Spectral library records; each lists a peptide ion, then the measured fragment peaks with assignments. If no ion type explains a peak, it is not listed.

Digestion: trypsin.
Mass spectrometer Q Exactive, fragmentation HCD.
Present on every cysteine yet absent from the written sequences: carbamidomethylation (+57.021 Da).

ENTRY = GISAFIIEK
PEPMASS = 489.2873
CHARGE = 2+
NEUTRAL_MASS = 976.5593
mass/charge;Abund;ion
120.081;351;imm. F
129.103;112;y1-H2O
130.087;70;y1-NH3
131.082;69;internal SA-CO
143.118;1000;a2
147.113;124;y1
159.077;58;internal SA
171.113;133;b2
173.129;14;internal IS-CO
191.118;13;internal AF-CO
199.181;42;internal II-CO
201.124;13;internal IS
215.139;41;internal IE-CO
219.113;35;internal AF
227.176;24;internal II
233.165;75;internal FI-CO
240.135;105;b3-H2O
243.134;60;internal IE
258.145;148;b3
261.161;74;internal FI
276.156;111;y2
288.135;17;internal SAF-H2O
306.145;323;internal SAF
311.173;21;b4-H2O
332.197;41;internal AFI
374.246;13;internal FII
389.240;194;y3
419.229;208;internal ISAF
502.323;68;y4
571.327;11;b6-H2O
649.393;94;y5
720.431;34;y6
807.461;164;y7
Est. probability: 99%

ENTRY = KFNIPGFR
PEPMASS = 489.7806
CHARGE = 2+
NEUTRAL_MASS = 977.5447
mass/charge;Abund;ion
120.081;501;imm. F
155.082;76;internal PG
158.092;82;y1-NH3
175.119;295;y1
200.139;81;internal NI-CO
228.134;40;internal NI
248.177;36;a2
258.161;106;b2-H2O
259.143;51;b2-NH3
262.120;140;internal FN
276.171;74;b2
302.150;87;internal PGF
305.162;28;y2-NH3
362.185;38;y3-NH3
372.202;39;b3-H2O
373.187;104;b3-NH3
379.210;38;y3
390.215;42;b3
459.235;345;y4-NH3
475.303;105;a4
476.262;1000;y4
481.270;34;precursor-NH3++
486.275;31;b4-NH3
503.301;28;b4
589.346;203;y5
686.364;67;y6-NH3
703.390;716;y6
850.457;623;y7
Est. probability: 99%

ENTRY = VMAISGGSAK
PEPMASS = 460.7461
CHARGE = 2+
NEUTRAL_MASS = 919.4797
mass/charge;Abund;ion
129.103;1000;y1-H2O
130.087;321;y1-NH3
147.113;551;y1
184.073;72;internal SGG-H2O
201.124;72;y2-NH3
202.082;207;internal SGG
203.122;574;a2
218.150;141;y2
231.117;271;b2
287.171;150;y3-H2O
302.153;86;b3
305.184;65;y3
315.167;72;internal ISGG
419.225;103;y5
506.259;371;y6
619.343;193;y7
690.378;484;y8
821.423;89;y9
Est. probability: 99%

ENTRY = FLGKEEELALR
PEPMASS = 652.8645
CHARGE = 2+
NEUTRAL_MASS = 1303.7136
mass/charge;Abund;ion
120.081;1000;imm. F
158.092;214;y1-NH3
175.119;269;y1
233.165;540;a2
261.159;115;b2
298.212;169;internal LAL
359.242;74;y3
472.324;130;y4
522.788;127;y9++
579.329;68;y10++
601.372;115;y5
730.412;226;y6
841.442;63;y7-H2O
859.452;456;y7
1044.569;497;y9
Est. probability: 99%

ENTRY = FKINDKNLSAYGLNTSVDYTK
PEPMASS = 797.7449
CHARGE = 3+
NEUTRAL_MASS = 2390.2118
mass/charge;Abund;ion
120.081;354;imm. F
129.103;1000;y1-H2O
130.086;90;y1-NH3
136.076;460;imm. Y
143.118;135;internal GL-CO
147.113;158;y1
171.113;52;internal GL
200.140;83;internal IN-CO
201.124;103;internal LS
216.098;72;internal NT
221.091;59;internal YG
228.135;109;internal IN
248.160;158;y2
276.172;263;b2
356.231;100;internal KIN
371.246;40;b3-H2O
389.255;162;b3
411.225;204;y3
526.252;236;y4
618.332;46;b5
625.319;125;y5
712.354;170;y6
813.401;174;y7
843.446;51;b7-NH3
910.419;114;y8-NH3
927.443;318;y8
1040.522;63;y9
1079.546;49;y10-H2O
1080.533;114;y10-NH3
1097.549;365;y10
1131.617;58;b10
1260.614;124;y11
Est. probability: 99%

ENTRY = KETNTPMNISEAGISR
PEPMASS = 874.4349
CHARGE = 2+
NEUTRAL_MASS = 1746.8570
mass/charge;Abund;ion
175.119;81;y1
216.098;71;internal TN
240.134;156;b2-H2O
258.146;94;b2
262.151;64;y2
317.144;62;internal TNT
341.182;56;b3-H2O
343.144;40;internal PMN
359.193;89;b3
432.256;74;y4
456.213;47;b4-NH3
473.235;36;b4
503.292;158;y5
546.290;37;a5
556.272;102;b5-H2O
557.261;92;b5-NH3
574.281;86;b5
587.798;34;y11++
702.341;26;y7-NH3
719.372;167;y7
832.451;82;y8
865.434;48;precursor-H2O++
865.928;79;precursor-NH3++
946.501;115;y9
1077.541;77;y10
1174.589;1000;y11
1275.620;114;y12
1389.693;55;y13
1490.722;139;y14
1619.773;47;y15
Est. probability: 99%